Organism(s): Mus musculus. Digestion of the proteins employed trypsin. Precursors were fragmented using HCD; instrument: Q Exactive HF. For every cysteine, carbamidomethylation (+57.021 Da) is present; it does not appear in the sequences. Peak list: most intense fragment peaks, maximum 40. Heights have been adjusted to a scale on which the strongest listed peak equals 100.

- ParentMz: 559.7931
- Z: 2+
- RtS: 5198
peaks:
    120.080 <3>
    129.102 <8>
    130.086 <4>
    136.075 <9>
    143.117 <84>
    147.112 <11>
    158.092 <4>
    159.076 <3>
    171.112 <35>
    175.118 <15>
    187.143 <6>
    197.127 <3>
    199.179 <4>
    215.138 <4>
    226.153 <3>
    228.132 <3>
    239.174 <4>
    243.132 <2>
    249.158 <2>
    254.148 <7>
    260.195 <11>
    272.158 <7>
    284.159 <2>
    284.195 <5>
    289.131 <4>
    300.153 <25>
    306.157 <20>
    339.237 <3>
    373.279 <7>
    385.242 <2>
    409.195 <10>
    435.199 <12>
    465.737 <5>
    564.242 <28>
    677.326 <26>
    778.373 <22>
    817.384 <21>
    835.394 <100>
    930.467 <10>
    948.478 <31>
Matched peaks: 175.118 = y(1), 306.157 = y(2), 435.199 = y(3), 564.242 = y(4), 677.326 = y(5), 778.373 = y(6), 835.394 = y(7), 948.478 = y(8), 171.112 = b(2), 284.195 = b(3), 158.092 = y(1)-NH3, 289.131 = y(2)-NH3, 817.384 = y(7)-H2O, 409.195 = y(7)-H2O++, 930.467 = y(8)-H2O, 465.737 = y(8)-H2O++, 143.117 = a(2), 159.076 = GT internal, 187.143 = TL-CO internal, 197.127 = TL-H2O internal, 215.138 = TL internal, 243.132 = LE internal, 254.148 = LGT-H2O internal, 272.158 = LGT internal, 385.242 = LLGT internal
Putative peptide: GLLGTLEEMR [99%]
Modified residues: none
Backbone bonds with an ion: 8 of 9
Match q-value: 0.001
Precursor neutral mass: 1117.572 Da